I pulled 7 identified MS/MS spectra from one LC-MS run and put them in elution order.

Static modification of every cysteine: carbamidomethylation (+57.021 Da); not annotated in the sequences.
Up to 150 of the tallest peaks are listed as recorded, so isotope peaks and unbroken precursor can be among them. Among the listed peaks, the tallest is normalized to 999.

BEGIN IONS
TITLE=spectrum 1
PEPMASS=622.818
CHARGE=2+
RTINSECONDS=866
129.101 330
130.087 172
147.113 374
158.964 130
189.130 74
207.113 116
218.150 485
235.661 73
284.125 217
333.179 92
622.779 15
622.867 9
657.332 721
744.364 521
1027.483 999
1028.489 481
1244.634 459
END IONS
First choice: VRTNADSPADAK 90%
Calculated monoisotopic mass: 1243.6157 Da | Intensity explained: 83% | Protein: Pyruvate, phosphate dikinase (ppdK, A0A0B7GVS2)
Assigned peaks: 1027.483 b10, 657.332 b6, 744.364 b7, 218.150 y2, 1028.489 b10 iso1, 147.113 y1, 129.101 y1-H2O, 284.125 int. PAD, 130.087 y1-NH3, 333.179 y3

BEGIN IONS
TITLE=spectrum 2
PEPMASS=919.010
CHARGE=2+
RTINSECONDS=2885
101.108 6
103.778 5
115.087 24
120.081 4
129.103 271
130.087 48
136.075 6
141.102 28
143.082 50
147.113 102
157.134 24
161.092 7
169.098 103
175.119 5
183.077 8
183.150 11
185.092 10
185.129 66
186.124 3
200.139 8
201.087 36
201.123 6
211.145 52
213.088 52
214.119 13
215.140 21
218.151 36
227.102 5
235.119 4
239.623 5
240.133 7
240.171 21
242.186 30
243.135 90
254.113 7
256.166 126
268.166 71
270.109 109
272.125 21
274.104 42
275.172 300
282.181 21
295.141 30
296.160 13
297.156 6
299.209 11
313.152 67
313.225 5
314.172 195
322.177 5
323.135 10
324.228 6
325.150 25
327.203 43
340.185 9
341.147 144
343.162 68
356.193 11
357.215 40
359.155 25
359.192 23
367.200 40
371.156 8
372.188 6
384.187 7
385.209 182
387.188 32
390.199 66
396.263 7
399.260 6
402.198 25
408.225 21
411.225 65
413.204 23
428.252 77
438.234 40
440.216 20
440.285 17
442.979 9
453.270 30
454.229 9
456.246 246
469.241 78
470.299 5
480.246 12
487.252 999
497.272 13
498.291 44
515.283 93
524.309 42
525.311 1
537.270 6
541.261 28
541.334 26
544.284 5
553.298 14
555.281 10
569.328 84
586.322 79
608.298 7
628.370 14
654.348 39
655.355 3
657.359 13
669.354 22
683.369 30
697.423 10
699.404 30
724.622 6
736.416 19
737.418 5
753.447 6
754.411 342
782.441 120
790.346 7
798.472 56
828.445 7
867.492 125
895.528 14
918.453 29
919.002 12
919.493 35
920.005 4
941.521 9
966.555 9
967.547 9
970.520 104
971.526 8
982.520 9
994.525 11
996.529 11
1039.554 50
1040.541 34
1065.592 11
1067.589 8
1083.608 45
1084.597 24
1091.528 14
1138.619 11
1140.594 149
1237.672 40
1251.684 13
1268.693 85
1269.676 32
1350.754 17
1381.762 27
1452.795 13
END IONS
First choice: AALEALKTGDIPAVPDGAK 99%
Calculated monoisotopic mass: 1835.9993 Da | Intensity explained: 77% | Protein: VpsA (A0A191VM26)
Assigned peaks: 487.252 y5, 754.411 y8, 275.172 y3, 129.103 y1-H2O, 456.246 b5, 314.172 int. ALE, 385.209 b4, 1140.594 y12, 341.147 int. PDGA, 256.166 b3, 867.492 y9, 270.109 int. PDG, 970.520 b10, 169.098 int. PA, 147.113 y1, 243.135 int. LE, 1268.693 y13, 569.328 b6, 586.322 y6, 469.241 y5-H2O, 428.252 b9(2+), 268.166 int. PAV, 185.129 int. AL, 390.199 y4, 798.472 b8, 211.145 int. IP, 213.088 int. PD, 1039.554 y11, 143.082 b2, 130.087 y1-NH3, 1083.608 b11, 274.104 int. TGD, 438.234 b5-H2O, 367.200 b4-H2O, 357.215 a4, 218.151 y2, 201.087 int. EA, 387.188 int. TGDI, 242.186 int. LK, 141.102 int. PA-CO, 1381.762 y14, 541.334 a6, 402.198 int. KTGD, 115.087 a2, 157.134 int. AL-CO, 282.181 int. IPA, 215.140 int. LE-CO, 1350.754 b14, 1251.684 b13, 1452.795 y15, 296.160 int. ALE-H2O, 657.359 y7, 480.246 int. PAVPD, 183.150 int. IP-CO, 1065.592 b11-H2O, 185.092 int. PD-CO, 697.423 b7, 982.520 y10, 200.139 y2-H2O, 971.526 b10 iso1, 183.077 int. EA-H2O, 101.108 imm K, 537.270 int. PAVPDG, 372.188 y4-H2O, 201.123 y2-NH3, 313.225 int. ALK

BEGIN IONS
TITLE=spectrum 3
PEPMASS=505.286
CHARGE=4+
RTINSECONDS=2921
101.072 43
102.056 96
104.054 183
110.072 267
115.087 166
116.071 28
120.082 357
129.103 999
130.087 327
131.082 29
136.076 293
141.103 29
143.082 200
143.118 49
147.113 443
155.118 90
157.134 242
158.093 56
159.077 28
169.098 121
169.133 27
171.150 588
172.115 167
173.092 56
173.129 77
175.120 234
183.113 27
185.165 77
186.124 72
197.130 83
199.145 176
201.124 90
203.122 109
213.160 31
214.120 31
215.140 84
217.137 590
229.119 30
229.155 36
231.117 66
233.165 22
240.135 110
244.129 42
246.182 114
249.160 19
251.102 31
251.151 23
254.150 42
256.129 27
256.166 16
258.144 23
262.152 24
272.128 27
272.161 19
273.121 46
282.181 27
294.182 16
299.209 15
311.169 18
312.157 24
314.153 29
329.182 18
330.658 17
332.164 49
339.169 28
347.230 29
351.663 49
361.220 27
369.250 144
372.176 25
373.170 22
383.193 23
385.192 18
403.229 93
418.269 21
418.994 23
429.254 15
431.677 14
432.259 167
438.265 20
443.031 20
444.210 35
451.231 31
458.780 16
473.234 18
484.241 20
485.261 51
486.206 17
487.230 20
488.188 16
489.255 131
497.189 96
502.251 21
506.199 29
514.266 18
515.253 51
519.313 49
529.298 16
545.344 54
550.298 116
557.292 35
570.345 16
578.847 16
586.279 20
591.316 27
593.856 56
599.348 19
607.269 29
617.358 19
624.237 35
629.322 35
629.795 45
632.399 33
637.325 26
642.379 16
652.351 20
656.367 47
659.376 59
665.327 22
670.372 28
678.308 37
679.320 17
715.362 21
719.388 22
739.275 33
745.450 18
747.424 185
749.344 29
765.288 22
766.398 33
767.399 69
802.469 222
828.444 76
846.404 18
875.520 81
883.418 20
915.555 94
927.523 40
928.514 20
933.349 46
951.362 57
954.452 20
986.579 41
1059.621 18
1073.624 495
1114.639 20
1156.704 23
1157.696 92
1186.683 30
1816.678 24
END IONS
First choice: IAAAEKDYPALKDLTATVK 90%
Calculated monoisotopic mass: 2017.1096 Da | Intensity explained: 27%
Assigned peaks: 129.103 y1-H2O, 147.113 y1, 130.087 y1-NH3, 136.076 imm Y, 157.134 a2, 747.424 y7, 246.182 y2, 102.056 imm E, 201.124 y4-NH3(2+), 875.520 y8, 519.313 y5, 229.155 y2-NH3, 632.399 y6, 347.230 y3, 1156.704 y11, 418.269 y4, 438.265 y8(2+), 578.847 y11(2+), 256.166 b3, 429.254 y8-H2O(2+)

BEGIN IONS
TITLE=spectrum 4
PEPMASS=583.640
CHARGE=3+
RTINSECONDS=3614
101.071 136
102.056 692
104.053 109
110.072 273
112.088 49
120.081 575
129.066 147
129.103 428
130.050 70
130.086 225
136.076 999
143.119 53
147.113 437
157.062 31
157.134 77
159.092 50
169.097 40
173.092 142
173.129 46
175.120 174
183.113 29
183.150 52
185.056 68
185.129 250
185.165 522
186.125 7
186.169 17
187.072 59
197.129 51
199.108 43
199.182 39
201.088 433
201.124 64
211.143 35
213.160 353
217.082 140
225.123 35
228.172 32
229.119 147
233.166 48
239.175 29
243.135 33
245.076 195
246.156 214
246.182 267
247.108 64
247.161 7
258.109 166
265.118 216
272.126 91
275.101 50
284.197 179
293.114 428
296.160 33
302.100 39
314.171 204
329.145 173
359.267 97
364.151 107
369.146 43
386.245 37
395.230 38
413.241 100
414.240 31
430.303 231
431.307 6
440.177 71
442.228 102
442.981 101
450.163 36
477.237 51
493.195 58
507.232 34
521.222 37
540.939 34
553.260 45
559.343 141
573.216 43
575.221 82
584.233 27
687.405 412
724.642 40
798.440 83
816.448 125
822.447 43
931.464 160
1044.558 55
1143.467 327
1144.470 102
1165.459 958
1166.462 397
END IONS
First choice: VLAEYELDEGAEALVK 99%
Calculated monoisotopic mass: 1747.8880 Da | Intensity explained: 46% | Protein: DNA-directed RNA polymerase subunit beta' (rpoC, A0AAE6M8H3)
Assigned peaks: 136.076 imm Y, 102.056 imm E, 185.165 a2, 147.113 y1, 129.103 y1-H2O, 687.405 y7, 213.160 b2, 246.182 y2, 430.303 y4, 130.086 y1-NH3, 314.171 int. LAE, 284.197 b3, 329.145 int. GAEA, 258.109 int. EGA, 559.343 y5, 816.448 y8, 364.151 int. AEY, 413.241 b4, 359.267 y3, 272.126 int. AEA, 798.440 y8-H2O, 493.195 int. AEYE, 1044.558 y10, 477.237 int. LAEY, 302.100 int. DEG, 395.230 b4-H2O, 521.222 int. YELD, 296.160 int. LAE-H2O, 228.172 y2-H2O, 186.169 a2 iso1, 431.307 y4 iso1

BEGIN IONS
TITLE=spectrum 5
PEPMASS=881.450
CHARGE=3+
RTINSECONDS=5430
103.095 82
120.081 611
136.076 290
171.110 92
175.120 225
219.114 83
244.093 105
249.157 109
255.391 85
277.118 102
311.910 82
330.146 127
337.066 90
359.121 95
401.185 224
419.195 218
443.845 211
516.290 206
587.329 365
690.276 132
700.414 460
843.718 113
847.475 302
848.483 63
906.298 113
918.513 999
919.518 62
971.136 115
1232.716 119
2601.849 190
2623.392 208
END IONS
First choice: EFAAIYNPAYAGDDLIAFIAANGVR 90%
Calculated monoisotopic mass: 2641.3177 Da | Intensity explained: 72% | Protein: Uncharacterized protein (FUT82_15435, A0A0B7GUU1)
Assigned peaks: 918.513 y9, 120.081 imm F, 700.414 y7, 587.329 y6, 847.475 y8, 136.076 imm Y, 175.120 y1, 401.185 b4-H2O, 419.195 b4, 516.290 y5, 330.146 b3-H2O, 244.093 int. AGD, 277.118 b2, 359.121 int. AGDD, 219.114 int. FA, 848.483 y8 iso1, 919.518 y9 iso1

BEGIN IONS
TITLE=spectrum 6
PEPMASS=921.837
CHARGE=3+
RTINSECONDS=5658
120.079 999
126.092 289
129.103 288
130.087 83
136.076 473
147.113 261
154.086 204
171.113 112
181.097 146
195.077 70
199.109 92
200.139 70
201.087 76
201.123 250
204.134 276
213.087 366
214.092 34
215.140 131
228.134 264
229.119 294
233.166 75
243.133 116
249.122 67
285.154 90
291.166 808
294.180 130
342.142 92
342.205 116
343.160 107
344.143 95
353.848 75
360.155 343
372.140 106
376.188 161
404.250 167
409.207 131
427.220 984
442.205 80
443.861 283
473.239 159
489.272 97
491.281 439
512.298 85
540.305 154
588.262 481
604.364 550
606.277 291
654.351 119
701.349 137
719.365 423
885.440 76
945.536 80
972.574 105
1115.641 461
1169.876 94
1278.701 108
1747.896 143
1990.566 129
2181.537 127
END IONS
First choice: ETFIDIIPTLDINYGLNNILSISGK 90%
Calculated monoisotopic mass: 2762.4742 Da | Intensity explained: 78% | Protein: Capsule assembly Wzi family protein (FUT82_06635, A0A0B7GV32)
Assigned peaks: 120.079 imm F, 427.220 int. PTLD, 291.166 y3, 604.364 y6, 588.262 b5-H2O, 136.076 imm Y, 1115.641 y11, 491.281 y5, 719.365 b6, 213.087 b2-H2O, 360.155 b3-H2O, 229.119 int. ID, 606.277 b5, 129.103 y1-H2O, 204.134 y2, 228.134 int. IN, 147.113 y1, 201.123 int. LS, 404.250 y4, 376.188 int. FID, 473.239 b4-H2O, 540.305 int. PTLDI, 181.097 int. PT-H2O, 701.349 b6-H2O, 215.140 int. TL, 171.113 int. GL, 1278.701 y12, 343.160 int. DIN, 489.272 int. FIDI, 199.109 int. PT, 285.154 int. GLN, 130.087 y1-NH3, 945.536 y9, 200.139 int. IN-CO, 249.122 int. TF, 214.092 b2-H2O iso1

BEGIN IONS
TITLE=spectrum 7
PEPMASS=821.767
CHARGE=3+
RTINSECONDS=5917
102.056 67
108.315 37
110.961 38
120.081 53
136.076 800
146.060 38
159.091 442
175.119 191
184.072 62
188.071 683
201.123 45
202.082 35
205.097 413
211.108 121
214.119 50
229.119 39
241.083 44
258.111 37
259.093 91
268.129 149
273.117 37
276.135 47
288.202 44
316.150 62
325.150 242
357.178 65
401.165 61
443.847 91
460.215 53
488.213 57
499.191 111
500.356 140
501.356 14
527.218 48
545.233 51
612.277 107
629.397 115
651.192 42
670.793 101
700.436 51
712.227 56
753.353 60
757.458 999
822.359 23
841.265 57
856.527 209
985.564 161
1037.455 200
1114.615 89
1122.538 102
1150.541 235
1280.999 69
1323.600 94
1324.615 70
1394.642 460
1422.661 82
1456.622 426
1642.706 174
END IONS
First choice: VSTWDSLIVNYAEEVGAEVLIR 90%
Calculated monoisotopic mass: 2462.2693 Da | Intensity explained: 41% | Protein: Phosphopantetheine adenylyltransferase (coaD, A0A0B7GTR9)
Assigned peaks: 757.458 y7, 136.076 imm Y, 159.091 imm W, 856.527 y8, 175.119 y1, 985.564 y9, 500.356 y4, 629.397 y5, 1114.615 y10, 102.056 imm E, 357.178 int. EVGA, 316.150 int. DSL, 700.436 y6, 288.202 y2, 258.111 int. GAE, 501.356 y4 iso1

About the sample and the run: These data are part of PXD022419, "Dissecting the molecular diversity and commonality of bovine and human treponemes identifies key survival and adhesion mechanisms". Experimental condition: material: cell pellet. Enzymatic digestion was performed using trypsin. Spectra were acquired on Q Exactive.